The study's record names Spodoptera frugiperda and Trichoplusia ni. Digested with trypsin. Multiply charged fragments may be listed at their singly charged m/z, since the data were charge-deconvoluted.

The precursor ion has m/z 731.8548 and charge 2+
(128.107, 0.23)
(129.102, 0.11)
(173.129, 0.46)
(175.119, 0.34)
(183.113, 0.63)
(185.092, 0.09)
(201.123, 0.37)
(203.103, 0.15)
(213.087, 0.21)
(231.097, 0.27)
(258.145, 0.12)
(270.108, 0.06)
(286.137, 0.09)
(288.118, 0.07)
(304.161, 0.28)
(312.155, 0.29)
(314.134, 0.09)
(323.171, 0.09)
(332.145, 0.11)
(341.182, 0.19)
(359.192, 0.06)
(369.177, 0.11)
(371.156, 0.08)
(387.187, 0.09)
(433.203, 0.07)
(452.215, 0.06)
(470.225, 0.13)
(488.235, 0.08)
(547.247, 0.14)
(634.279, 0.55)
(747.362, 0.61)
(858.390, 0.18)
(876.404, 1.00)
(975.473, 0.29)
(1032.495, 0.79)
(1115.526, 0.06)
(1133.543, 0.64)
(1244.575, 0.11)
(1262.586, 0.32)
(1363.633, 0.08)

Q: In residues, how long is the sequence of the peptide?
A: A total of 13 residues.

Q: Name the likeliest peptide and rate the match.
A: VTETGVELSNEER
Posterior probability: 99%

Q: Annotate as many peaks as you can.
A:
m/z 175.119: y1
m/z 304.161: y2
m/z 433.203: y3
m/z 547.247: y4
m/z 634.279: y5
m/z 747.362: y6
m/z 876.404: y7
m/z 975.473: y8
m/z 1032.495: y9
m/z 1133.543: y10
m/z 1262.586: y11
m/z 1363.633: y12
m/z 201.123: b2
m/z 488.235: b5
m/z 858.390: y7-H2O
m/z 1115.526: y10-H2O
m/z 1244.575: y11-H2O
m/z 183.113: b2-H2O
m/z 312.155: b3-H2O
m/z 470.225: b5-H2O
m/z 173.129: a2
m/z 203.103: int(TE-CO)
m/z 213.087: int(TE-H2O)
m/z 231.097: int(TE)
m/z 258.145: int(TGV)
m/z 270.108: int(ETG-H2O)
m/z 288.118: int(ETG)
m/z 314.134: int(TET-H2O)
m/z 332.145: int(TET)
m/z 387.187: int(ETGV)

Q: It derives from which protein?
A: 14-3-3 protein zeta (SFRICE_004363, A0A2H1VZS1, Spodoptera frugiperda), residues 31 to 43; number of other genes with the same peptide: 2.

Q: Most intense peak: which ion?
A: Peak at m/z 876.404, assigned y7: the last 7 residues (ELSNEER), charge 1+.